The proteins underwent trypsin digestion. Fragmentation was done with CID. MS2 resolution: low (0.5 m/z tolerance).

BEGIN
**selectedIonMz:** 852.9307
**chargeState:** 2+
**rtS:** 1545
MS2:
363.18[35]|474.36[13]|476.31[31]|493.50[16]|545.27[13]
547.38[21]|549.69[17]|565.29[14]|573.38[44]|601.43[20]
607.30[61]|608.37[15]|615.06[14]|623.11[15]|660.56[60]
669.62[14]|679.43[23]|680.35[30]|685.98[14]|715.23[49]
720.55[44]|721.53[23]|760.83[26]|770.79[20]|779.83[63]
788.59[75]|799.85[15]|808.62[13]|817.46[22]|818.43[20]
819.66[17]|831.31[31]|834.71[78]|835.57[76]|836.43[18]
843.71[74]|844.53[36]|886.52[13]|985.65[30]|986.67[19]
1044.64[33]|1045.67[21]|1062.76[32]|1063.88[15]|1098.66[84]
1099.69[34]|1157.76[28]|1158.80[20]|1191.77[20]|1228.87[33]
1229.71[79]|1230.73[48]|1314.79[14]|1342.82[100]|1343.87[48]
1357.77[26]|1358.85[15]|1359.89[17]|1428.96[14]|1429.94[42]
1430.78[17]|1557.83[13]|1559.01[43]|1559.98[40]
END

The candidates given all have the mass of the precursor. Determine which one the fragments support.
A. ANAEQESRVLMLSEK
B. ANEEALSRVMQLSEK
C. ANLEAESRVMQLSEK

A, which is ANAEQESRVLMLSEK.

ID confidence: 0.99
Interpreted peaks:
1342.82 b12
1098.66 b10
1229.71 b11
843.71 p-H2O²⁺
607.30 y5
660.56 y11²⁺
1343.87 b12 M+1
1230.73 b11 M+1
720.55 y6
1559.01 b14
1429.94 b13
1559.98 b14 M+1
363.18 y3
1099.69 b10 M+1
1062.76 y9
476.31 y4
985.65 b9
760.83 y13²⁺
721.53 y6 M+1
817.46 y14²⁺
1191.77 y10
986.67 b9 M+1
1430.78 b13 M+1
493.50 b9²⁺
1063.88 y9 M+1
608.37 y5 M+1
1314.79 a12
808.62 y14-H2O²⁺
886.52 b8